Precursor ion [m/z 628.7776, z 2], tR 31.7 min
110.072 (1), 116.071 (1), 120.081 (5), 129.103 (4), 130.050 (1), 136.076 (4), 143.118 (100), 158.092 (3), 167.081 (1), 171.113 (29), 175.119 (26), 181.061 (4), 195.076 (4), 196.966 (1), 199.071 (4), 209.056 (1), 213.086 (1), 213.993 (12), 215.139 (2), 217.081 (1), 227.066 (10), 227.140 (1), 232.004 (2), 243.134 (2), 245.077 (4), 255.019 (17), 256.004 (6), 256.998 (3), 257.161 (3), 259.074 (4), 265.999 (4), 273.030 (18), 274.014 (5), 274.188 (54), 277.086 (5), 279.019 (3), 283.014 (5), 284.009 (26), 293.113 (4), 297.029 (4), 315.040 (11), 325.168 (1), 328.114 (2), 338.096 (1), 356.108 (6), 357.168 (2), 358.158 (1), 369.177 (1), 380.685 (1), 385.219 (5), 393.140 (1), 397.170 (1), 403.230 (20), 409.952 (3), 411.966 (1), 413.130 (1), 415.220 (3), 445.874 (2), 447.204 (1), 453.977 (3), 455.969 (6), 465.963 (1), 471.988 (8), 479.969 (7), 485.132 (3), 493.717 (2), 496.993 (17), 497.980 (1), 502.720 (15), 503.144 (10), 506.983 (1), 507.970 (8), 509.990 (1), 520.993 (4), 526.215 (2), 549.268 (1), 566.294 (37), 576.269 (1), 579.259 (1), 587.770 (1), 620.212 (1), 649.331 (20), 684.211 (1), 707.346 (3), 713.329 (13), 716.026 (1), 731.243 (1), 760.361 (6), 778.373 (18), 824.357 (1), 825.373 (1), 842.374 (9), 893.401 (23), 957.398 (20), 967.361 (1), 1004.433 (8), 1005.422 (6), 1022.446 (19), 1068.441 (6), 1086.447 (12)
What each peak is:
136.076 imm(Y)
143.118 a2
158.092 y1-NH3
171.113 b2
175.119 y1
215.139 int. LE-CO
217.081 int. ED-CO
227.066 int. ED-H2O
243.134 int. LE
245.077 int. ED
257.161 y2-NH3
259.074 int. EM[Oxidation]-H2O
274.188 y2
277.086 int. EM[Oxidation]
293.113 int. YE
325.168 y5-CH4SO^2
357.168 y5^2
358.158 int. LED
385.219 y3-H2O
397.170 b4-H2O
403.230 y3
526.215 b5-H2O
549.268 y4-NH3
566.294 y4
649.331 y5-CH4SO
713.329 y5
778.373 y6-CH4SO
824.357 y6-H2O
842.374 y6
893.401 y7-CH4SO
957.398 y7
1022.446 y8-CH4SO
1068.441 y8-H2O
1086.447 y8
Assignment: GLEDEM[Oxidation]YEVR
ID confidence: very strong, 99%
Mods: oxidation on M6
Formula: C52H81N13O21S
Calculated monoisotopic mass: 1255.5391 Da
Error: +1.3 ppm
Bonds covered: 8 of 9
Source protein: Integrator complex subunit 4 (INTS4, Q96HW7)
Location: 382-391
Taxon: Homo sapiens
Residues the ladder does not order: G1-L2

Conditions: Species of origin: Homo sapiens. These are HCD spectra.